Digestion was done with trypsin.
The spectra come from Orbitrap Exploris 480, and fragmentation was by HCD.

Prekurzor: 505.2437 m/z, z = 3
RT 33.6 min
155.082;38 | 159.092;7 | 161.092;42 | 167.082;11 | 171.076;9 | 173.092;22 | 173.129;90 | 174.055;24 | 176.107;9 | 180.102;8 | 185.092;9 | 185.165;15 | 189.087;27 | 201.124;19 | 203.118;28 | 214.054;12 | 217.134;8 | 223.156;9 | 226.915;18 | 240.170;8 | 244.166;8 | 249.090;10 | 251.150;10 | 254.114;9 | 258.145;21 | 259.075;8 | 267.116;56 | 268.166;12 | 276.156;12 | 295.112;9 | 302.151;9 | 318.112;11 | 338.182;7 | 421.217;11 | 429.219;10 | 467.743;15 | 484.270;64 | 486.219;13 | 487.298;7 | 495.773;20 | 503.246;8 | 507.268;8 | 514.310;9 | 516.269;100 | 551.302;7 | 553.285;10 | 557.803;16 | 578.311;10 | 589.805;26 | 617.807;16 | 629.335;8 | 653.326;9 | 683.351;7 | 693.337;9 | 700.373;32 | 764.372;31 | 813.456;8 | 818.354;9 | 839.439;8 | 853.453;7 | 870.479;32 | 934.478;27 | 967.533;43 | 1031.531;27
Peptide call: STMYPGIADRM(+15.99)QK (0.99)
Modifications: oxidation on M11
Elemental formula: C63H104N18O21S2
Calculated monoisotopic mass: 1512.7065 Da
Error: +1.8 ppm
Share of listed intensity explained: 44%
Backbone bonds with an ion: 6 of 12
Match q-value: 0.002
Observed mass: 1512.709 Da
Peptide ends: one end was not made by the enzyme
Stretches of unproven order: S1-T2, M3-Y4, G6-I7, R10-K13
Peak identities:
y4 578.31
y5 693.34
y6 764.37
y8 934.48
y8²⁺ 467.74
y9 1031.53
y9²⁺ 516.27
b2 189.09
y2-NH3 258.15
y4-CH4SO 514.31
y5-CH4SO 629.34
y6-CH4SO 700.37
y7-CH4SO 813.46
y8-CH4SO 870.48
y9-CH4SO 967.53
y9-CH4SO²⁺ 484.27
y9-H2O²⁺ 507.27
b2-H2O 171.08
a2 161.09
int. PGI 268.17